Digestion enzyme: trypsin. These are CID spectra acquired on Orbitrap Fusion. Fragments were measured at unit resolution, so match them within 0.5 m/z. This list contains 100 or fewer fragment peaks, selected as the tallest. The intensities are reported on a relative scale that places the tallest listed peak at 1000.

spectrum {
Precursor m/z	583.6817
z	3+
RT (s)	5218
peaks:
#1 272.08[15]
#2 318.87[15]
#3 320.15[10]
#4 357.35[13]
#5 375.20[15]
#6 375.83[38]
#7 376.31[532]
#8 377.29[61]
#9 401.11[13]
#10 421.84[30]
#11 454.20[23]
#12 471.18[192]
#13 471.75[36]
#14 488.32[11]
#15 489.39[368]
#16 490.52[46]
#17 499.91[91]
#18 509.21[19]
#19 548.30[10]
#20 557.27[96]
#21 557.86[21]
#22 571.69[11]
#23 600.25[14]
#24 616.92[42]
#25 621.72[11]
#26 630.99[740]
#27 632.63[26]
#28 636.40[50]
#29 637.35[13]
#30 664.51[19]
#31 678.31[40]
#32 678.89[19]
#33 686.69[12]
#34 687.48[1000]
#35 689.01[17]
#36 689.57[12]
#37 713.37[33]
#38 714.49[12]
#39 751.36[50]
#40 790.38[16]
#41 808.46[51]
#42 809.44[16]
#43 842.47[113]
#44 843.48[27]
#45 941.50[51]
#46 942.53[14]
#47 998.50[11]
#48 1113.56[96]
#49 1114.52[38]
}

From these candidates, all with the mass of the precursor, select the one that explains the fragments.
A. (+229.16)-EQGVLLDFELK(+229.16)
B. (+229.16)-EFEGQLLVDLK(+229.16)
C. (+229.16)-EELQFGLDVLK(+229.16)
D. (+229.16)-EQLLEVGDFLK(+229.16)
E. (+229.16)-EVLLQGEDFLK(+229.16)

(+229.16)-EQLLEVGDFLK(+229.16), listed as D. Matched b and y ions: 2 for A, 4 for B, 4 for C, 13 for D and 8 for E.

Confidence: 0.99
Assigned peaks: y1 at 376.31, y1 iso1 at 377.29, b5²⁺ at 421.84, y6²⁺ at 454.20, b6²⁺ at 471.18, y2 at 489.39, y2 iso1 at 490.52, b7²⁺ at 499.91, b8²⁺ at 557.27, b9²⁺ at 630.99, y3 at 636.40, y3 iso1 at 637.35, b10-H2O²⁺ at 678.31, b10²⁺ at 687.48, b4 at 713.37, b4 iso1 at 714.49, y4 at 751.36, y5 at 808.46, y5 iso1 at 809.44, b5 at 842.47, b5 iso1 at 843.48, b6 at 941.50, b6 iso1 at 942.53, b7 at 998.50, b8 at 1113.56, b8 iso1 at 1114.52